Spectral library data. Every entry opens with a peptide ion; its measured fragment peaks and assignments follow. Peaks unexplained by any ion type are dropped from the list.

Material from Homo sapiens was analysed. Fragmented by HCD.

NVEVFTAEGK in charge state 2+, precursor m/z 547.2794
120.082(101) imm(F)
129.103(128) y1-H2O
130.087(98) y1-NH3
147.113(85) y1
159.077(46) internal EG-CO
186.124(999) a2
187.072(26) internal EG
197.092(27) b2-NH3
201.124(117) internal VE-CO
204.135(108) y2
214.119(351) b2
229.118(100) internal VE
315.166(43) a3
326.137(25) b3-NH3
333.177(91) y3
343.162(135) b3
404.216(84) y4
505.265(193) y5
652.332(328) y6
751.397(282) y7
862.437(159) y8-H2O
880.444(772) y8
Confidence: 0.99